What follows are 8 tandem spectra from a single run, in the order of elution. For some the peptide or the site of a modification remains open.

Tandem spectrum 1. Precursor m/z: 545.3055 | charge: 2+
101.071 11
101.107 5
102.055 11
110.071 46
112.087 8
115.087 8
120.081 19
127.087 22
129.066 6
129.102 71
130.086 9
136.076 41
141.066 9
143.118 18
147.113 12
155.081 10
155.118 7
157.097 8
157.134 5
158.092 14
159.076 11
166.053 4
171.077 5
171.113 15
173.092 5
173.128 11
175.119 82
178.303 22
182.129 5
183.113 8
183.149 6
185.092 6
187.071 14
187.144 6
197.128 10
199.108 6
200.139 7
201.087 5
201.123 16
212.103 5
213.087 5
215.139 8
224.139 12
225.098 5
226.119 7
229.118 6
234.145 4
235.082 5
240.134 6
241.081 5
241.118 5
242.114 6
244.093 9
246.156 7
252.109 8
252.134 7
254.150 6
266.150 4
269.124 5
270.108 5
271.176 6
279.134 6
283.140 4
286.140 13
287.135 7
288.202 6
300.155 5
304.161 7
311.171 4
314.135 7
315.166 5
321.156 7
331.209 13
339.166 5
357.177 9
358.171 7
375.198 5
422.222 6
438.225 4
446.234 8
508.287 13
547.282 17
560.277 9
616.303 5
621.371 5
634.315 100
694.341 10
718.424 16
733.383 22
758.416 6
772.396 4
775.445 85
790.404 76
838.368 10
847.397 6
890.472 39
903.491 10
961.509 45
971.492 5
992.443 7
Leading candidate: KADGPIGLYR, probability 0.99
Matched intensity: 31%
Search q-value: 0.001
Identified fragments:
mz,ion
775.445,y7
175.119,y1
961.509,y9
136.076,immonium Y
890.472,y8
718.424,y6
158.092,y1-NH3
508.287,y4
244.093,int ADG
183.113,b2-NH3
112.087,immonium R-NH3
226.119,b5-H2O^2
200.139,b2
321.156,y2-NH3
758.416,y7-NH3
315.166,b3
621.371,y5
182.129,b2-H2O
270.108,int DGP
101.107,a1
311.171,b7-H2O^2

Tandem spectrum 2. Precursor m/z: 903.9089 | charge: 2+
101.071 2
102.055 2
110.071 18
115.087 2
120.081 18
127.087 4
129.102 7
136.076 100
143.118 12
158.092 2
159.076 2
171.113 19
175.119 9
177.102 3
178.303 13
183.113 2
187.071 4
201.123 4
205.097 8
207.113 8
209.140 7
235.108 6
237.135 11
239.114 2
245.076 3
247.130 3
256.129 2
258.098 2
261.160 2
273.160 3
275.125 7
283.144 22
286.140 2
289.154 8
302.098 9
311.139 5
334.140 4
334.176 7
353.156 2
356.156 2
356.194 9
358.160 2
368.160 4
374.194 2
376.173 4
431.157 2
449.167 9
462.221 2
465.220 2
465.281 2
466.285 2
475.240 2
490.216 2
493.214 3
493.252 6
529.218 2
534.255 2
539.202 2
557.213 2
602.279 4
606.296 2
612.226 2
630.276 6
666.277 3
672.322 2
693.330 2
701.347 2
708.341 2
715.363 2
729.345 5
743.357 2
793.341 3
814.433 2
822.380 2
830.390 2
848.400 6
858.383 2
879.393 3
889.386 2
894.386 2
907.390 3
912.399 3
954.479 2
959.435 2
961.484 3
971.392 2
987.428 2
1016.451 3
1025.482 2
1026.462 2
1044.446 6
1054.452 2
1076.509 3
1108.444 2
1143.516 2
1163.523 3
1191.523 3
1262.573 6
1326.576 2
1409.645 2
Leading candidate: VAYFGEDIGM(ox)NTHHVT, probability 0.90
Matched intensity: 69%
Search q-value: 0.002
Identified fragments:
mz,ion
136.076,immonium Y
283.144,int YF-CO
171.113,b2
120.081,immonium F
110.071,immonium H
143.118,a2
237.135,int HV
356.194,y3
449.167,int FGED
302.098,int GED
205.097,int FG
207.113,int AY-CO
275.125,int HH
209.140,int HV-CO
334.176,b3
848.400,y8-CH4SO
1262.573,y12-CH4SO
235.108,int AY
493.252,y4
311.139,int YF
334.140,int FGE
368.160,int YFG
187.071,int GE
201.123,y2-H2O
376.173,int THH
961.484,y9-CH4SO
1076.509,y10-CH4SO
245.076,int ED
912.399,y8
247.130,int HH-CO
177.102,int FG-CO
374.194,int HHV
159.076,int GE-CO
1409.645,y13-CH4SO
102.055,y1-H2O
490.216,int NTHH
286.140,int DIG
239.114,int TH
894.386,y8-H2O
358.160,int EDI
353.156,int NTH
475.240,y4-H2O
1025.482,y9
1326.576,y12
708.341,y6

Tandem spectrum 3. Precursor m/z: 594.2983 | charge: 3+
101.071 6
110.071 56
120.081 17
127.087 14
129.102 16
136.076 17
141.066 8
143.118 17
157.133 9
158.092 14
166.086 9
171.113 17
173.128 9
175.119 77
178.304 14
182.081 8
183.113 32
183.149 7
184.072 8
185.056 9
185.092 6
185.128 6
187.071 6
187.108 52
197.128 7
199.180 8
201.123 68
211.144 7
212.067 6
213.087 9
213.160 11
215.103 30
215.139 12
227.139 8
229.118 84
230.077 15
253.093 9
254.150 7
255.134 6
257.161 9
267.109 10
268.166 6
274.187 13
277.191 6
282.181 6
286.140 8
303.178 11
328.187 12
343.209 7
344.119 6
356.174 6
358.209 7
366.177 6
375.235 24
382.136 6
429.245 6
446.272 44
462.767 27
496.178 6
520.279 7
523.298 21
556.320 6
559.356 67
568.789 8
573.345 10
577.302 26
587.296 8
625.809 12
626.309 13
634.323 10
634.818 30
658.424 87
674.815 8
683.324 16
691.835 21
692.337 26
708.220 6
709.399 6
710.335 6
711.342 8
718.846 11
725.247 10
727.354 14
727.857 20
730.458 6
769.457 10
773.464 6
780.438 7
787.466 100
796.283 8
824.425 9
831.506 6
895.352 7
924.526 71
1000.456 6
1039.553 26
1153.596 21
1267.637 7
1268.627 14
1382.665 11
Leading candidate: IDVANN(deam)NDHEVLATVR, probability 0.60; else IDVAN(deam)NNDHEVLATVR, probability 0.35
Protein's organism: Scylla paramamosain
Identified fragments under the best match:
mz,ion
787.466,y7
658.424,y6
229.118,b2
175.119,y1
924.526,y8
201.123,a2
559.356,y5
110.071,immonium H
187.108,int DV-CO
446.272,y4
634.818,y11^2
215.103,int DV
462.767,y8^2
577.302,y10^2
692.337,y12^2+i
1039.553,y9
375.235,y3
1153.596,y10
691.835,y12^2
727.857,y13^2+i
171.113,int VA
143.118,int VA-CO
683.324,y12-NH3^2
230.077,int NN(deam)
1268.627,y11
727.354,y13^2
158.092,y1-NH3
274.187,y2
626.309,y11-H2O^2+i
625.809,y11-H2O^2
328.187,b3
718.846,y13-NH3^2
213.160,int VL
1382.665,y12
267.109,int HE
769.457,y7-H2O
157.133,int LA-CO
253.093,int DH
257.161,y2-NH3
568.789,y10-NH3^2
286.140,int DVA
520.279,y9^2
358.209,y3-NH3
382.136,int DHE
429.245,y4-NH3
344.119,int NN(deam)N
366.177,int HEV
496.178,int NDHE
185.128,int LA

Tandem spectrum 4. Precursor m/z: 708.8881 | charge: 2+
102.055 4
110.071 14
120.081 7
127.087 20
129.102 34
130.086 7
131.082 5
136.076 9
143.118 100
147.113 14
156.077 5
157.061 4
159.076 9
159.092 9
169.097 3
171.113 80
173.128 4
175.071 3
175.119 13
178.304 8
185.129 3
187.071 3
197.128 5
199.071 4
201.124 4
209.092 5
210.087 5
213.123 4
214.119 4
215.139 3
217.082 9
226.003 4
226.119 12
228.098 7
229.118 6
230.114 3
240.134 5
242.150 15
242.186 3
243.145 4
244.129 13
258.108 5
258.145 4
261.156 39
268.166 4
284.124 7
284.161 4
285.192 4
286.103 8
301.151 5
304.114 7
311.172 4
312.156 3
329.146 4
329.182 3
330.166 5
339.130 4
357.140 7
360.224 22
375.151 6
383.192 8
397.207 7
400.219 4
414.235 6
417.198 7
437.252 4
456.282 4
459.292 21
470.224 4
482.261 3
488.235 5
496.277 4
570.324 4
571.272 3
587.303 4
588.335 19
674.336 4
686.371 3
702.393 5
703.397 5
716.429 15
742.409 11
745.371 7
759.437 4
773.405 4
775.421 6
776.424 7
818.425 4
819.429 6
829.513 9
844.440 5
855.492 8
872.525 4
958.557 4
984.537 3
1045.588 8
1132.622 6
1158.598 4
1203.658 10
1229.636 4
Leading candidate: unassigned

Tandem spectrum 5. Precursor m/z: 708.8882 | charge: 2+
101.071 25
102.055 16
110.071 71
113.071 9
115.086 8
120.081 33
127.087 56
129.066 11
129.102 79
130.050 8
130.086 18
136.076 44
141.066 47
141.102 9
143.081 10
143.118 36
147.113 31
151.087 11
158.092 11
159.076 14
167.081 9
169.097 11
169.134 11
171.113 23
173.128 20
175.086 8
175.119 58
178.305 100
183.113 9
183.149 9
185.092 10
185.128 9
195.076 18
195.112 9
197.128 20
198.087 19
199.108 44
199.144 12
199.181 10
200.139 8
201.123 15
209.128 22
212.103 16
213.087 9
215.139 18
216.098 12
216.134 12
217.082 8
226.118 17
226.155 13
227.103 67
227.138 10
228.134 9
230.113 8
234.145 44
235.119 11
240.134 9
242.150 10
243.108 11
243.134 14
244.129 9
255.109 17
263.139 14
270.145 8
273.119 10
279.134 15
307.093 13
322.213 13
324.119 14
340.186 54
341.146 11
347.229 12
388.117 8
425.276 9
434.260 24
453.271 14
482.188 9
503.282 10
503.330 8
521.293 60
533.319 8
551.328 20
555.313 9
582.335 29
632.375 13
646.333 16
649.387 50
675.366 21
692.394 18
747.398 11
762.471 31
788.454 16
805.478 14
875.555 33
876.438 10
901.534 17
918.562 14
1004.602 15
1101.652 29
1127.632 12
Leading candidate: no reliable match

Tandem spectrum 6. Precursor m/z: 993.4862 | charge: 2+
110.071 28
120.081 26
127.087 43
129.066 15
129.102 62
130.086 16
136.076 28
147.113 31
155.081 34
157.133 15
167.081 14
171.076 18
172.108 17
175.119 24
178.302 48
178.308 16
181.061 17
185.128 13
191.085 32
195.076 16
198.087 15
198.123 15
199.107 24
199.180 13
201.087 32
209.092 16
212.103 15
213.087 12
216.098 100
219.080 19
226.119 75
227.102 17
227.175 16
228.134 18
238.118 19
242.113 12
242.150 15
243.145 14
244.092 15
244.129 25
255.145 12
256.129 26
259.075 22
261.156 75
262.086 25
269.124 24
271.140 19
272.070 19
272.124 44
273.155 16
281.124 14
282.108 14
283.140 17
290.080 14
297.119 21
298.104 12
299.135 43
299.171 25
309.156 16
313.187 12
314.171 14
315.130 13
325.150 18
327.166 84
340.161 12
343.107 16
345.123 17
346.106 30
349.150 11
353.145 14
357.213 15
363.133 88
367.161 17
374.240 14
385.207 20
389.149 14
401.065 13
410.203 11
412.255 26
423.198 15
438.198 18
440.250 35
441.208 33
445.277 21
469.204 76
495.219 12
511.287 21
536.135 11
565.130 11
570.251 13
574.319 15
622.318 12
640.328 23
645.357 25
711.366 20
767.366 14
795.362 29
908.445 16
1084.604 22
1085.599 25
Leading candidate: TNM(ox)APGAGGEPTGAIAEAINK, probability 0.90
Matched intensity: 49%
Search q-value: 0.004
Protein's organism: Scylla paramamosain
Identified fragments:
mz,ion
216.098,b2
363.133,b3
327.166,int PTGA
469.204,int PGAGGE
261.156,y2
226.119,int APG
129.102,y1-H2O
272.124,int AEA
299.135,b3-CH4SO
440.250,int PTGAI
147.113,y1
346.106,b3-NH3
256.129,int PTG
244.129,y2-NH3
645.357,y6
1085.599,y11+i
299.171,int AIN
1084.604,y11
445.277,y4
511.287,int PTGAIA
385.207,int AIAE
238.118,int PTG-H2O
283.140,int PGAG
345.123,b3-H2O
130.086,y1-NH3
357.213,y3-NH3
244.092,int GGE
242.150,int GAI
198.087,b2-H2O
574.319,y5
374.240,y3
243.145,y2-H2O
314.171,int IAE
315.130,int AGGE
340.161,int PGAGG
313.187,int GAIA

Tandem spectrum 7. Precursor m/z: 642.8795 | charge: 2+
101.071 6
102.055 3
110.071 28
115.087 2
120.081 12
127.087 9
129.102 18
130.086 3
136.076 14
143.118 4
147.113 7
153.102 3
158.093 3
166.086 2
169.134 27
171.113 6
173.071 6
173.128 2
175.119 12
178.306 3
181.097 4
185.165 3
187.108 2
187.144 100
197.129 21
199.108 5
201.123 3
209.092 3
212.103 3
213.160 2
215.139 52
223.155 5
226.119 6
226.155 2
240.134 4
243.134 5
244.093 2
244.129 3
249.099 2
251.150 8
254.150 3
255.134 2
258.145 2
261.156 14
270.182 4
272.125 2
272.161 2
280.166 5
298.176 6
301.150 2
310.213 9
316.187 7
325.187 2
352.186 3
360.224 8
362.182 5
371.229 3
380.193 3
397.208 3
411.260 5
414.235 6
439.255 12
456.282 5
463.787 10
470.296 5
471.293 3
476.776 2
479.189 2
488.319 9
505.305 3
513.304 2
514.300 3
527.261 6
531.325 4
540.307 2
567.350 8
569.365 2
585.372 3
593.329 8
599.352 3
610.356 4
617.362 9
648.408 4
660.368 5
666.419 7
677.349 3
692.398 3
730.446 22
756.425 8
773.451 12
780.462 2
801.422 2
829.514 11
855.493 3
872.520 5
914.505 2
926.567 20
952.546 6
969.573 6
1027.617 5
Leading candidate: TLTPVLEK(carb)VNK, probability 0.85
Matched intensity: 45%
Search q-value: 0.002
Protein's organism: Scylla paramamosain
Identified fragments:
mz,ion
187.144,a2
215.139,b2
197.129,b2-H2O
129.102,y1-H2O
261.156,y2
773.451,y6
439.255,int PVLE
310.213,int PVL
360.224,y3
756.425,y6-NH3
316.187,b3
147.113,y1
969.573,y8
298.176,b3-H2O
952.546,y8-NH3
414.235,int LEK(carb)
660.368,y5
872.520,y7
411.260,int LTPV
531.325,y4
610.356,int PVLEK(carb)
244.129,y2-NH3
855.493,y7-NH3
514.300,y4-NH3
130.086,y1-NH3
102.055,immonium E
513.304,int VLEK(carb)
476.776,y8-NH3^2

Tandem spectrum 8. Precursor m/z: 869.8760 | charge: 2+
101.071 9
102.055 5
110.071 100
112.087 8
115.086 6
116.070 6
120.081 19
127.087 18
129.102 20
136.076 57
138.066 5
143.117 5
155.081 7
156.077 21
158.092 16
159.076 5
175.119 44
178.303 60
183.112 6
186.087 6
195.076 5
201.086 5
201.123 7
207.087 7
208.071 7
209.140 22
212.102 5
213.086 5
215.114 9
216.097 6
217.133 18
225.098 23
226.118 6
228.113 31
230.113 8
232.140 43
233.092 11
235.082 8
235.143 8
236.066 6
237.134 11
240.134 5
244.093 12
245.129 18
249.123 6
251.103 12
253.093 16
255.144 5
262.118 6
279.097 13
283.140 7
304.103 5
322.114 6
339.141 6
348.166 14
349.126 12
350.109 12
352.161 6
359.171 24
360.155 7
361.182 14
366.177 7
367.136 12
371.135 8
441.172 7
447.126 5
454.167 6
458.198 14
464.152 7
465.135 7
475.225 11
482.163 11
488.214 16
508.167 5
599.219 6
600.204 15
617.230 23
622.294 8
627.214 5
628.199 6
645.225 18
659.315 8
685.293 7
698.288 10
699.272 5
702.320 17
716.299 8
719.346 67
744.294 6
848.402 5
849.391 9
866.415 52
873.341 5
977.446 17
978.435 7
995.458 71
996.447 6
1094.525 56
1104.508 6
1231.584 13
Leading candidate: YDN(deam)NHVEFPFNEGR, probability 0.55; else YDNN(deam)HVEFPFNEGR, probability 0.45
Identified fragments under the best match:
mz,ion
110.071,immonium H
995.458,y8
719.346,y6
136.076,immonium Y
1094.525,y9
866.415,y7
175.119,y1
232.140,y2
359.171,int PFN
617.230,a5
209.140,int HV-CO
120.081,immonium F
245.129,int FP
645.225,b5
217.133,int FP-CO
702.320,y6-NH3
977.446,y8-H2O
158.092,y1-NH3
488.214,int PFNE
361.182,y3
458.198,y4-NH3
348.166,int HVE-H2O
279.097,b2
1231.584,y10
251.103,a2
367.136,int N(deam)NH
244.093,int NE
475.225,y4
482.163,int DN(deam)NH
237.134,int HV
849.391,y7-NH3
215.114,y2-NH3
622.294,y5
716.299,a6
112.087,immonium R-NH3
366.177,int HVE
978.435,y8-NH3
628.199,b5-NH3
744.294,b6
216.097,int NE-CO
262.118,int FN
848.402,y7-H2O
508.167,b4
873.341,b7
627.214,b5-H2O
102.055,immonium E

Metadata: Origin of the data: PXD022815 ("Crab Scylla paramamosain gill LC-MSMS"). Species sampled: Scylla paramamosain. The sample was digested using trypsin. Acquired on Orbitrap Fusion Lumos with HCD.